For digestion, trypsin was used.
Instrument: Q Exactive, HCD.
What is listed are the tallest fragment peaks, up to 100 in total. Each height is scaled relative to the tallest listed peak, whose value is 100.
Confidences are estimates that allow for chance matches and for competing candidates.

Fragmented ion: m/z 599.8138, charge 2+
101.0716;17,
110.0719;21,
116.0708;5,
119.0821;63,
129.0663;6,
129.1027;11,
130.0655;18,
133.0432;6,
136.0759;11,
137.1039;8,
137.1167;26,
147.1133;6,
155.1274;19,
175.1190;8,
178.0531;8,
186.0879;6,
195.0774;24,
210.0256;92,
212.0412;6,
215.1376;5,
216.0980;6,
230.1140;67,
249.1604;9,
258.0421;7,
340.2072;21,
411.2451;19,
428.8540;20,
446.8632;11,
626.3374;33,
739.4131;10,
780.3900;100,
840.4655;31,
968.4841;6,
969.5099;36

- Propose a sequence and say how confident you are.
  TQETLSQAGQK[Label:13C(6)15N(2)], confident, 99%

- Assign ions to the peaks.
  y1	155.1274
y3	340.2072
y4	411.2451
y6	626.3374
y7	739.4131
y8	840.4655
y9	969.5099
b2	230.1140
y1-H2O	137.1167
imm. Q	101.0716

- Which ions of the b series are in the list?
  b2.

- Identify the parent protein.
  Tumor protein D54 (TPD52L2, O43399, Homo sapiens), residues 129 to 139.

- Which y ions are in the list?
  y1, y3, y4, y6, y7, y8 and y9.